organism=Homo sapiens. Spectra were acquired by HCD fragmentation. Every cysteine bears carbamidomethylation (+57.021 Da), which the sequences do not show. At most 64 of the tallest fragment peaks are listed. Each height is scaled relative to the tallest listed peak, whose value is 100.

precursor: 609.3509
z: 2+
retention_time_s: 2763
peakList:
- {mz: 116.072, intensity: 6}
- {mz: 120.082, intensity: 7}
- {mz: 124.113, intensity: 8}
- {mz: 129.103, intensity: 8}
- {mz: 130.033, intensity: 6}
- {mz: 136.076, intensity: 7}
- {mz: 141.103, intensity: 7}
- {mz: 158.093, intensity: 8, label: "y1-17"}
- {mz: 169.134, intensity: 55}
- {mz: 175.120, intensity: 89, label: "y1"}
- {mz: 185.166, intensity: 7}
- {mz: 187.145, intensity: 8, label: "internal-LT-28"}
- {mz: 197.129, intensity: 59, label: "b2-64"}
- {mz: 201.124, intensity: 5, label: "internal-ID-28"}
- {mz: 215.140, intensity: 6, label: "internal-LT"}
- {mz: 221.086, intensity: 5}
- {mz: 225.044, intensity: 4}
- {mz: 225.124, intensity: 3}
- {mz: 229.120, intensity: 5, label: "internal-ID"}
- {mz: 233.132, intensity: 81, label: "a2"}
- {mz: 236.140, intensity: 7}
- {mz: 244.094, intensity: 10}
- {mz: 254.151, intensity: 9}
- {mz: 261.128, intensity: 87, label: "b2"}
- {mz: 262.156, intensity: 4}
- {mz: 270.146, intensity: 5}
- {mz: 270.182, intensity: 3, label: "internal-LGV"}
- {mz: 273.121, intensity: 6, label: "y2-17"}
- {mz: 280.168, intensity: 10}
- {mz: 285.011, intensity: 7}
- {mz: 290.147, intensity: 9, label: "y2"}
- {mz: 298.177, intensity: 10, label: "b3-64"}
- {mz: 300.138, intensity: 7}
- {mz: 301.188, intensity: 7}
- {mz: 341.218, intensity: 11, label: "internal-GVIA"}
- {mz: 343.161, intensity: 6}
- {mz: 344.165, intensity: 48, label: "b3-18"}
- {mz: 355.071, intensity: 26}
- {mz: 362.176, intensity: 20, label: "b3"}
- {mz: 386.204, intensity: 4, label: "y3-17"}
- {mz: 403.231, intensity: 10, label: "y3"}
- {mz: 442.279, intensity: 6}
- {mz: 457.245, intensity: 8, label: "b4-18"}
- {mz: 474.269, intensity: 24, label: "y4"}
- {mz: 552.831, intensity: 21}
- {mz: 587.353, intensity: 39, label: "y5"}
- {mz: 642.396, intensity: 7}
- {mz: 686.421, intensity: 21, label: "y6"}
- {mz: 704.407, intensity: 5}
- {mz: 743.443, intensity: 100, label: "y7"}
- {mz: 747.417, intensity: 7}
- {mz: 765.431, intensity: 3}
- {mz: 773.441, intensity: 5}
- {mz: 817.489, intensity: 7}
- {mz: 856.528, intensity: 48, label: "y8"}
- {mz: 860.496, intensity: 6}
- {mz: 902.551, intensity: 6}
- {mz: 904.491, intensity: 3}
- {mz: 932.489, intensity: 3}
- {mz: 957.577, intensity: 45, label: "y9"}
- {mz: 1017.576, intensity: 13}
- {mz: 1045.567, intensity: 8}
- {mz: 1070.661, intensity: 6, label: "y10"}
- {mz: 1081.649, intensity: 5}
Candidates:
- M[Oxidation]LTLGVIAIDR, probability 99%
Mods: oxidation on M1; Monoisotopic mass: 1216.6849 Da; Mass error: +1.9 ppm; Explained intensity: 70%; Protein's organism: Homo sapiens; Observed mass: 1216.687 Da; Residues the ladder does not order: none